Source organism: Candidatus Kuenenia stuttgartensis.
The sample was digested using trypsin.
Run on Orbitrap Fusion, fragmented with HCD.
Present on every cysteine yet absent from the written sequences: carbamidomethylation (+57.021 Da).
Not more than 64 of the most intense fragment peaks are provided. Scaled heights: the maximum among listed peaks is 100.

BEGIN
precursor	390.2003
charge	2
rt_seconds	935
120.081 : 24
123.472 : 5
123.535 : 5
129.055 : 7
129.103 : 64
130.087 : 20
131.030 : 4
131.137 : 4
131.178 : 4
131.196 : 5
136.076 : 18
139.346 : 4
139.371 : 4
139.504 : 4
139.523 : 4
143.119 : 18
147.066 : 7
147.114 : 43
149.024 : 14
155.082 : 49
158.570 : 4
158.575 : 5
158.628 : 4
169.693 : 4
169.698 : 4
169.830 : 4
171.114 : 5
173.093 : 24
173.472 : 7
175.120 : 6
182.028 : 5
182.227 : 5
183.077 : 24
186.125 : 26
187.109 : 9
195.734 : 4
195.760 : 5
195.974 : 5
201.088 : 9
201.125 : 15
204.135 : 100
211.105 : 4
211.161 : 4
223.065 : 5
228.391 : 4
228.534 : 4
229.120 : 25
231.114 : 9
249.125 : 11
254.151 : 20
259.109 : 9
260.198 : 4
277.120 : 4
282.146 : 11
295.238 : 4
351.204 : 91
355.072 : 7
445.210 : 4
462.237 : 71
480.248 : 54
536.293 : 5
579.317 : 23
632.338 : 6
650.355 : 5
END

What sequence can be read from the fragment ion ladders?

Given a precursor m/z of 390.2003 and a charge of 2+, the neutral mass equals 778.386 Da.

y ladder as read from the C-terminus, with water plus a proton (19.018) as the base:
y1 147.114: +128.096 = K
y2 204.135: +57.021 = G
y3 351.204: +147.069 = F
y4 480.248: +129.044 = E
y5 579.317: +99.069 = V
y6 650.355: +71.038 = A
From the end of the y ladder to the whole peptide (MH+): 129.04 = E

The peptide matched here is EAVEFGK; its mass is calculated as 778.386 Da.

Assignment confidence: 0.99
What each peak is: immonium F 120.081 | y1-H2O 129.103 | y1-NH3 130.087 | AV-CO internal 143.119 | y1 147.114 | AV internal 171.114 | a2 173.093 | b2-H2O 183.077 | y2-H2O 186.125 | y2-NH3 187.109 | b2 201.088 | VE-CO internal 201.125 | y2 204.135 | VE internal 229.120 | EF-CO internal 249.125 | EF-H2O internal 259.109 | EF internal 277.120 | b3-H2O 282.146 | y3 351.204 | y4-H2O 462.237 | y4 480.248 | y5 579.317 | y6-H2O 632.338 | y6 650.355